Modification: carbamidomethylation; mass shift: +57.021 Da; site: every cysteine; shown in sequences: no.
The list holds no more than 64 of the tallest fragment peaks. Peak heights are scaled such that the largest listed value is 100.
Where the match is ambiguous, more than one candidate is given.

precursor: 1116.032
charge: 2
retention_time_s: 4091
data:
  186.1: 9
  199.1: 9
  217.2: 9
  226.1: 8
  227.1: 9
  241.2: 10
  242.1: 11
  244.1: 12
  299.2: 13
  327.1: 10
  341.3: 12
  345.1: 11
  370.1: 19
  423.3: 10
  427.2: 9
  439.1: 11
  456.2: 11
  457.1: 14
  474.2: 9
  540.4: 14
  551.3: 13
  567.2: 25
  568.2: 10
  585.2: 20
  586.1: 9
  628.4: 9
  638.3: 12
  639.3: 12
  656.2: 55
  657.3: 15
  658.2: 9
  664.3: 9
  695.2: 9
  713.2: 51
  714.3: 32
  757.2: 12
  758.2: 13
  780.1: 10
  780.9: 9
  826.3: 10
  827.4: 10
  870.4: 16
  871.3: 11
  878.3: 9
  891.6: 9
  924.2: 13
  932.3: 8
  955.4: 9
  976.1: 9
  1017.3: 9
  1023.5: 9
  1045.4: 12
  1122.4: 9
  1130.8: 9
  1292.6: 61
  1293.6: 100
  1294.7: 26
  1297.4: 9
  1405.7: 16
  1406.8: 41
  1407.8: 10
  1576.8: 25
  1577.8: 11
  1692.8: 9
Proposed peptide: (-17.03)-QEESQAGIIPQLCEELFEK, probability 99%
Chemical formula: C97H151N23O35S; Calculated mass: 2230.0464 Da; Share of listed intensity explained: 35%; Bond coverage: 9 of 18; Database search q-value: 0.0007; Source protein: Kinesin-like protein KIF1B (KIF1B, O60333); Location: 111-129; Neutral mass: 2230.049 Da
Peak labels:
y3 423.3
y10 1292.6
y11 1405.7
b2 241.2
b3 370.1
b4 457.1
b5 585.2
b6 656.2
b7 713.2
b8 826.3
b4-H2O 439.1
b5-H2O 567.2
b6-H2O 638.3
b6-NH3 639.3
b7-H2O 695.2
b5 13C 586.1
b6 13C 657.3

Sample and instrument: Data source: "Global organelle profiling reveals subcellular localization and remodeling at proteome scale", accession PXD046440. Organisms in this study: Homo sapiens and Human coronavirus OC43. Sample conditions: strain: HEK293; material: cells. Proteins were proteolysed with trypsin. Recorded with HCD fragmentation (instrument: Orbitrap Fusion Lumos). Fragment masses are of low resolution, good to about 0.5 m/z.